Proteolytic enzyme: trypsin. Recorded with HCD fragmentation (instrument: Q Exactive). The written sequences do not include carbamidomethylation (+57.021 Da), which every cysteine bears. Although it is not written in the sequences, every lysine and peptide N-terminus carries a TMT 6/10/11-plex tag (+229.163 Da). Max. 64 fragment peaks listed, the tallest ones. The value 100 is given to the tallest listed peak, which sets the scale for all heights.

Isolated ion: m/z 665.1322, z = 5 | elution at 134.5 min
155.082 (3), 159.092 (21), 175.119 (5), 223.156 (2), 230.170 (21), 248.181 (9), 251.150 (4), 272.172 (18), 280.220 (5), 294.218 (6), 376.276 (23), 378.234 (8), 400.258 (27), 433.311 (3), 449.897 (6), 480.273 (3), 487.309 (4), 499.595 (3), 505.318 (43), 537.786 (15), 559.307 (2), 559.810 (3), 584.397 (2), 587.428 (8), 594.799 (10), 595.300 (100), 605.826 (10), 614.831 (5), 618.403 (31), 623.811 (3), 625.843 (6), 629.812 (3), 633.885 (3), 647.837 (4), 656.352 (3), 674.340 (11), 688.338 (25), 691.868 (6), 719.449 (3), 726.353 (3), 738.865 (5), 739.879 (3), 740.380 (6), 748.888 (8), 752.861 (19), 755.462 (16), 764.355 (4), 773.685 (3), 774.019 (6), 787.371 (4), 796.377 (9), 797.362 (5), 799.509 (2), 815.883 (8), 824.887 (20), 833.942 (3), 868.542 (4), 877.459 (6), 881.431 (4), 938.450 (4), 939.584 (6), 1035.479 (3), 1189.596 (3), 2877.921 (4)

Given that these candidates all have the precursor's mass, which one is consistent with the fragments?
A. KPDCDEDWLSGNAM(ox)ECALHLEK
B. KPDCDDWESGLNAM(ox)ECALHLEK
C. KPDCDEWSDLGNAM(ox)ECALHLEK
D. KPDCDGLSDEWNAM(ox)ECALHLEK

KPDCDDWESGLNAM(ox)ECALHLEK (B). The counts of b and y ions that match are 18 for A, 22 for B, 19 for C and 17 for D.

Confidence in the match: very high
Fragment assignments: immonium W at 159.092, internal LH-28 at 223.156, whole tag at 230.170, internal LH at 251.150, b1^2+ at 294.218, y1 at 376.276, y4^2+ at 378.234, b3^2+ at 400.258, b4^2+ at 480.273, y2-18 at 487.309, y2 at 505.318, b5^2+ at 537.786, b1 at 587.428, b6^2+ at 595.300, y8-18^2+ at 605.826, y8^2+ at 614.831, y3 at 618.403, b7^2+ at 688.338, b8^2+ at 752.861, y4 at 755.462, b9-18^2+ at 787.371, b9^2+ at 796.377, b3 at 799.509, b10-18^2+ at 815.883, b10^2+ at 824.887, y5 at 868.542, b11^2+ at 881.431, b12^2+ at 938.450, y6 at 939.584, b6 at 1189.596